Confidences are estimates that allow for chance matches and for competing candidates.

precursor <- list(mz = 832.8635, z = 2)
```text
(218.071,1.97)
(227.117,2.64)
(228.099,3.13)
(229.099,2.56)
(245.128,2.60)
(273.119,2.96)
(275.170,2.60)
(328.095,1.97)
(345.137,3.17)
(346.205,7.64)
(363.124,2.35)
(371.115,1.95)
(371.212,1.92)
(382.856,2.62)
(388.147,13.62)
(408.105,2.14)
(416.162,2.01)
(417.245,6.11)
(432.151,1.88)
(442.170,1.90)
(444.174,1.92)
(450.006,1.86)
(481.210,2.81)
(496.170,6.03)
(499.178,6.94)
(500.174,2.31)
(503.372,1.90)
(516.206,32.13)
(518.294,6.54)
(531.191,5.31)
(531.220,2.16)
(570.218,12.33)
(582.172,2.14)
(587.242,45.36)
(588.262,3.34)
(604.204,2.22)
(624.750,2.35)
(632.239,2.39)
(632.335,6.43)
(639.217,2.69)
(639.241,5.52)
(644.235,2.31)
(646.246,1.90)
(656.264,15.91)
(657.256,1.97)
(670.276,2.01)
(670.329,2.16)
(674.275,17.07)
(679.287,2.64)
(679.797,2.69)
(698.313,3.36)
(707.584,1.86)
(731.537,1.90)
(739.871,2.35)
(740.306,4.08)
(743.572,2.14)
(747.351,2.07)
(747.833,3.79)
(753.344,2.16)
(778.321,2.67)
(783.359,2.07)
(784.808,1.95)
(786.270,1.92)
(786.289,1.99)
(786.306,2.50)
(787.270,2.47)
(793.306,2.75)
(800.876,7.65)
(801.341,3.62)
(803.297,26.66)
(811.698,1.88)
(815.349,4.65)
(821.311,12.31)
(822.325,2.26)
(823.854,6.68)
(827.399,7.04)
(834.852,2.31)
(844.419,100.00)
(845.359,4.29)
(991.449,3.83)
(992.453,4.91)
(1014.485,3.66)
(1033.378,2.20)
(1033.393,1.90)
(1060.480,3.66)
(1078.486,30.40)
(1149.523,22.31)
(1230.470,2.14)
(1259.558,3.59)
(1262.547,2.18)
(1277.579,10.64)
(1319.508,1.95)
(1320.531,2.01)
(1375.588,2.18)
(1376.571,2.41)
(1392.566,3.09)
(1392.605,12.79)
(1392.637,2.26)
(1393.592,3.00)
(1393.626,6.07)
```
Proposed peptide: [Carbamidomethyl]-NTDQASM[Oxidation]PDNTAAQK - 65% / other - 35%
Observed mass: 1663.712 Da
Peaks accounted for:
844.419 → y(8)
587.242 → b(5)
516.206 → b(4)
1078.486 → y(10)
803.297 → b(7)-H2O
1149.523 → y(11)
674.275 → b(6)
656.264 → b(6)-H2O
388.147 → b(3)
1392.605 → y(13)
570.218 → b(5)-NH3
821.311 → b(7)
1277.579 → y(12)
346.205 → y(3)
827.399 → y(8)-NH3
499.178 → b(4)-NH3
823.854 → prec-H2O(2+)
518.294 → y(5)
632.335 → y(6)
417.245 → y(4)
991.449 → y(9)
1014.485 → y(10)-CH4SO
1060.480 → y(10)-H2O
1259.558 → y(12)-H2O
273.119 → b(2)
245.128 → a(2)
275.170 → y(2)
1375.588 → y(13)-NH3
1230.470 → b(11)-H2O
657.256 → b(6)-NH3
371.115 → b(3)-NH3
1319.508 → b(12)
1033.393 → b(9)

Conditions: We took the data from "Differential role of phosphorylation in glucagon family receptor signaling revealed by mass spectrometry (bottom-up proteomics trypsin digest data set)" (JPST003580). Taxonomy: Homo sapiens. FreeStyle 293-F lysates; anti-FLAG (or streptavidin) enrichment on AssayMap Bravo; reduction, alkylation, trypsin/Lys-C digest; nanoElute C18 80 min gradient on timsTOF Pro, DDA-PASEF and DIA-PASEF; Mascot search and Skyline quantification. The sample: strain: FreeStyle 293-F; material: cells; treatment: vehicle (DMSO); time: 10 min. enzyme=trypsin.